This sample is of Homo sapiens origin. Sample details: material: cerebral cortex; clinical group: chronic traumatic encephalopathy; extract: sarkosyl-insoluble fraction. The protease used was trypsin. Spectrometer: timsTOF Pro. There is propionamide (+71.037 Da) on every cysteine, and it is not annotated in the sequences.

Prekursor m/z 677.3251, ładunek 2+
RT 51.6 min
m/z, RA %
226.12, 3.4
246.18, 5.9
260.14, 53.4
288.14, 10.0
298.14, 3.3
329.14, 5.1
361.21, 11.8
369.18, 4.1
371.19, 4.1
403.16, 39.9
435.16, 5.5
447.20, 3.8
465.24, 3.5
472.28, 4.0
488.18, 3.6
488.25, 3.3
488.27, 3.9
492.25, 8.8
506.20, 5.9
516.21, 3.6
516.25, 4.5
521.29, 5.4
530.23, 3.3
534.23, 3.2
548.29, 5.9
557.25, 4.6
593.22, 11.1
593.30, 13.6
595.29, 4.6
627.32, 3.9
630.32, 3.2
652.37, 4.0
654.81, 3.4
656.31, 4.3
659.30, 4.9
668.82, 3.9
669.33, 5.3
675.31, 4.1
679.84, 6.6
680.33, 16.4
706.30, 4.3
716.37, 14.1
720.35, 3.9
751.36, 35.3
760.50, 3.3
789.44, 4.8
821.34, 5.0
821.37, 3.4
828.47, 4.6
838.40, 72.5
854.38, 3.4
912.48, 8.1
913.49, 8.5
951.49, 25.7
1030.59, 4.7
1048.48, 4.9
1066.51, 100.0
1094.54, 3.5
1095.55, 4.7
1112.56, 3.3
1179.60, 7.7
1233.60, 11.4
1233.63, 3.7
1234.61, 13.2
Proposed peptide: CIDLSASTMDVK
Certainty: secure
Alternatives: none found
PTMs: only the fixed ones | Molecular formula: C55H96N14O21S2 | Precursor mass error: +3.0 ppm | Explained intensity: 65% | Bonds covered: 10 of 11 | Organism: Homo sapiens | Residues whose order the peaks leave open: V11-K12
What each peak is:
246.18	y2
260.14	a2
288.14	b2
361.21	y3
403.16	b3
435.16	internal STMD
488.25	a4
492.25	y4
516.25	b4
593.30	y5
656.31	b6-H2O
680.33	y6
751.36	y7
821.37	y8-NH3
838.40	y8
951.49	y9
1048.48	y10-H2O
1066.51	y10
1179.60	y11